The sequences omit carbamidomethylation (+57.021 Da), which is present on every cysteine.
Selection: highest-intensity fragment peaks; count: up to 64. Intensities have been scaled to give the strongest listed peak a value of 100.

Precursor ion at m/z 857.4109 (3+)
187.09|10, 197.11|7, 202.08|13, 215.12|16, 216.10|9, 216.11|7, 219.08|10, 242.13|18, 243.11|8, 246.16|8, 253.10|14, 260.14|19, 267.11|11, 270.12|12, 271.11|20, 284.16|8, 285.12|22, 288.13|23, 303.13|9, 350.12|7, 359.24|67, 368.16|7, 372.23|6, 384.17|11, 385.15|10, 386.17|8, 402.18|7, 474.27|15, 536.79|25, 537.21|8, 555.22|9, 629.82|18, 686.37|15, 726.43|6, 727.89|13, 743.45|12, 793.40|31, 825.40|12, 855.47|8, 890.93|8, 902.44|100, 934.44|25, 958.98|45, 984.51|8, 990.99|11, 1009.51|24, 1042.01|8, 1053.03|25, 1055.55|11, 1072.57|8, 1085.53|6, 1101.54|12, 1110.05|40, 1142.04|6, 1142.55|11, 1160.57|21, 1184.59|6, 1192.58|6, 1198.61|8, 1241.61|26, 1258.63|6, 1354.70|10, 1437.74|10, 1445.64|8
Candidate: WTNSTISMM[Oxidation]MLGEAEEIRDIAR
Confidence: possible
Other possibilities: WTNSTISMMM[Oxidation]LGEAEEIRDIAR [unlikely]; WTNSTISM[Oxidation]MMLGEAEEIRDIAR [unlikely]
Measured neutral mass: 2569.211 Da
Peak assignments (top candidate):
187.09|10 "unassigned", 197.11|7 "unassigned", 202.08|13 "NS internal", 215.12|16 "unassigned", 216.10|9 "TN internal", 216.11|7 "unassigned", 219.08|10 "SM internal", 242.13|18 "unassigned", 243.11|8 "unassigned", 246.16|8 "y2", 253.10|14 "unassigned", 260.14|19 "a2", 267.11|11 "unassigned", 270.12|12 "b2-H2O", 271.11|20 "unassigned", 284.16|8 "unassigned", 285.12|22 "TNS-H2O internal", 288.13|23 "b2", 303.13|9 "TNS internal", 350.12|7 "unassigned", 359.24|67 "y3", 368.16|7 "unassigned", 372.23|6 "y6^2", 384.17|11 "b3-H2O", 385.15|10 "b3-NH3", 386.17|8 "unassigned", 402.18|7 "b3", 474.27|15 "y4", 536.79|25 "y9^2", 537.21|8 "unassigned", 555.22|9 "unassigned", 629.82|18 "y11^2", 686.37|15 "y12^2", 726.43|6 "y6-NH3", 727.89|13 "unassigned", 743.45|12 "y6", 793.40|31 "y14-CH4SO^2", 825.40|12 "y14^2", 855.47|8 "y7-NH3", 890.93|8 "y15^2", 902.44|100 "y16-CH4SO^2", 934.44|25 "y16^2", 958.98|45 "y17-CH4SO^2", 984.51|8 "y8-NH3", 990.99|11 "y17^2", 1009.51|24 "unassigned", 1042.01|8 "unassigned", 1053.03|25 "unassigned", 1055.55|11 "y9-NH3", 1072.57|8 "y9", 1085.53|6 "unassigned", 1101.54|12 "unassigned", 1110.05|40 "y20-CH4SO^2", 1142.04|6 "y20^2", 1142.55|11 "y20^2 iso1", 1160.57|21 "y21-CH4SO^2", 1184.59|6 "y10-NH3", 1192.58|6 "y21^2", 1198.61|8 "unassigned", 1241.61|26 "y11-NH3", 1258.63|6 "y11", 1354.70|10 "y12-NH3", 1437.74|10 "unassigned", 1445.64|8 "unassigned"

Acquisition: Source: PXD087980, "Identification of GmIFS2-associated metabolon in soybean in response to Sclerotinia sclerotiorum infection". Source species: Glycine max. Proteolysis was carried out with trypsin. Instrument | Q Exactive.